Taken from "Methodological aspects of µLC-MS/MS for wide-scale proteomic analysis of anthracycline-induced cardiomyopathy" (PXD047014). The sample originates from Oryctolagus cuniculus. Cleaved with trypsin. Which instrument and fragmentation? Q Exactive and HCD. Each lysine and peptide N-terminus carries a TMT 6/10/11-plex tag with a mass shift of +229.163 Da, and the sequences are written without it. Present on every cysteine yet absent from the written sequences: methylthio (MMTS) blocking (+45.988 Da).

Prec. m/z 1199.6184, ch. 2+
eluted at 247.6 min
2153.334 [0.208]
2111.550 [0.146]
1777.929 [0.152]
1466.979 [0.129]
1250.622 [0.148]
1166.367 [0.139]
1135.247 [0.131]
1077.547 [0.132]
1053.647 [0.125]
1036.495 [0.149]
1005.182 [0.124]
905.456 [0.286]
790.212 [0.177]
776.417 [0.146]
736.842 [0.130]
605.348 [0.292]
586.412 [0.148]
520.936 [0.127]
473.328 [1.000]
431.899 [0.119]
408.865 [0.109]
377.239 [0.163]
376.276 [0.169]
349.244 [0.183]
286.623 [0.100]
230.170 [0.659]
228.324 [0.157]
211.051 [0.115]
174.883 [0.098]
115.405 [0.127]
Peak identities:
376.276 y1
473.328 y2
586.412 y3
377.239 b1
605.348 b3
776.417 b5
905.456 b6
1036.495 b7
1250.622 b9
349.244 a1
230.170 tag ion
Best match: FLDGNEMTLADCNLLPK, 99%
Elemental formula: C99[13C]8H174N22[15N]2O31S3 | Theoretical neutral mass: 2397.2148 Da | Explained intensity: 57% | Backbone bonds with an ion: 9 of 16 | Source protein: Chloride intracellular channel protein (CLIC4, A0A5F9DNN9) | Taxon: Oryctolagus cuniculus